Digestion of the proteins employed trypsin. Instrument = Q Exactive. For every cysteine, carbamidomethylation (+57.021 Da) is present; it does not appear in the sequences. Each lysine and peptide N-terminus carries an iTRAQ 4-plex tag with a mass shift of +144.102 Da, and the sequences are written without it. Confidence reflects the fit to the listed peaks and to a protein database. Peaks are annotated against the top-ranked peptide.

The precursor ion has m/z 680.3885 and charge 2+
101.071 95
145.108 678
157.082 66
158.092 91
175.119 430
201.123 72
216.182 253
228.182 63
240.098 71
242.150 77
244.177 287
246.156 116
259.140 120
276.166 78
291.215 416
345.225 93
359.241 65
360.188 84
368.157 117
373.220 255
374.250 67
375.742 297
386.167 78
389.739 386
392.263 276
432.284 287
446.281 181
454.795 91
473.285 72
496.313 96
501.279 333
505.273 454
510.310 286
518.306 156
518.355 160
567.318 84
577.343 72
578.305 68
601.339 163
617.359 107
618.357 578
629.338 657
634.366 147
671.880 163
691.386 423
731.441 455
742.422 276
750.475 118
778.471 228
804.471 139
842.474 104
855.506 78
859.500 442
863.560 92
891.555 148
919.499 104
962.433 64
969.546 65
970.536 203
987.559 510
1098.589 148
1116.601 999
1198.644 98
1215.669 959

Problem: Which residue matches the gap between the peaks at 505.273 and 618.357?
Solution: The observed gap, 113.084, agrees with the residue mass of leucine or isoleucine (L/I), 113.084.

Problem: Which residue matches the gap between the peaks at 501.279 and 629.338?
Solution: The residue mass of glutamine (Q) is 128.059, which matches the gap of 128.059.

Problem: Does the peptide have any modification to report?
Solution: No.

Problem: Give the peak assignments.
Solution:
* 175.119 = y1
* 276.166 = y2
* 505.273 = y5
* 618.357 = y6
* 731.441 = y7
* 859.500 = y8
* 987.559 = y9
* 1116.601 = y10
* 244.177 = b1
* 373.220 = b2
* 501.279 = b3
* 629.338 = b4
* 742.422 = b5
* 855.506 = b6
* 158.092 = y1-NH3
* 259.140 = y2-NH3
* 360.188 = y3-NH3
* 842.474 = y8-NH3
* 969.546 = y9-H2O
* 970.536 = y9-NH3
* 1098.589 = y10-H2O
* 216.182 = a1
* 345.225 = a2
* 473.285 = a3
* 601.339 = a4
* 671.880 = prec-NH3^2
* 242.150 = int QI
* 368.157 = int EQQ-H2O
* 386.167 = int EQQ
* 101.071 = imm Q
* 145.108 = cleaved tag

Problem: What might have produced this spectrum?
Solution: VEQQIIGATTR
Confidence: very high, 99%
Other possibilities: -

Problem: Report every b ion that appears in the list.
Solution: b1, b2, b3, b4, b5 and b6.

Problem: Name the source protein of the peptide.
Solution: Dynein axonemal heavy chain 1 (Dnah1, E9Q8T7), residues 134 to 144.

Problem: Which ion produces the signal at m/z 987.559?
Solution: Ion y9 is the peak at m/z 987.559: the last 9 residues (QQIIGATTR), charge 1+.